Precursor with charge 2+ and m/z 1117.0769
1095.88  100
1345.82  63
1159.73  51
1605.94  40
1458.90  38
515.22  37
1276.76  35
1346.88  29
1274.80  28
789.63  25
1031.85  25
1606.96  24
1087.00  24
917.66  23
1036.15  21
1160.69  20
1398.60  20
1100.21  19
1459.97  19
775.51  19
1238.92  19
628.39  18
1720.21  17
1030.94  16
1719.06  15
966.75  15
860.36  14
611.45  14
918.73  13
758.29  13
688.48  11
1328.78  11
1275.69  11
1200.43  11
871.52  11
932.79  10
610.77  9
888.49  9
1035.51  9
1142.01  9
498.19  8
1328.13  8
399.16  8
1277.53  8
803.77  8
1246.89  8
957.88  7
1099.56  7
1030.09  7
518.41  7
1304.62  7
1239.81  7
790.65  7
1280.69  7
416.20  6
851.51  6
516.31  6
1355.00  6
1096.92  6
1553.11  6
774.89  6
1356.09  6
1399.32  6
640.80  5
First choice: [+43.0058]-EENVLFIADEIQTGLGRTGK
Posterior probability: 0.85
Modified residues: carbamylation on the N-terminus
Molecular formula: C96H157N27O34
Calculated mass: 2232.1386 Da
Precursor mass error: +0.3 ppm
Matched intensity: 58%
Backbone bonds with an ion: 12 of 19
Source protein: Ornithine aminotransferase (rocD, P38021)
Taxon: Bacillus subtilis
Measured neutral mass: 2232.139 Da
Explained peaks: 1345.82 -> y13, 1159.73 -> y11, 1605.94 -> y15, 1458.90 -> y14, 515.22 -> b4, 1346.88 -> y13 13C, 1274.80 -> y12, 789.63 -> y8, 1606.96 -> y15 13C, 917.66 -> y9, 1160.69 -> y11 13C, 1459.97 -> y14 13C, 775.51 -> b6, 628.39 -> b5, 1720.21 -> y16 13C, 1719.06 -> y16, 966.75 -> y18(2+), 860.36 -> y16(2+), 611.45 -> b5-NH3, 918.73 -> y9 13C, 688.48 -> y7, 1328.78 -> y13-NH3, 1275.69 -> y12 13C, 871.52 -> b7-NH3, 888.49 -> b7, 498.19 -> b4-NH3, 399.16 -> b3-NH3, 803.77 -> y15(2+), 518.41 -> y5, 790.65 -> y8 13C, 416.20 -> b3, 516.31 -> b4 13C

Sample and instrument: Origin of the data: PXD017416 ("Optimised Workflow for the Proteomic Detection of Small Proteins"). The biological source of the sample is Bacillus subtilis subsp. subtilis str. 168. Sample details: strain: 168 trp+; material: cells; extract: Lys-C digest; method: LTQ Orbitrap Elite, CID. Fragmentation used: CID. The fragment scans are low resolution (about ±0.5 m/z).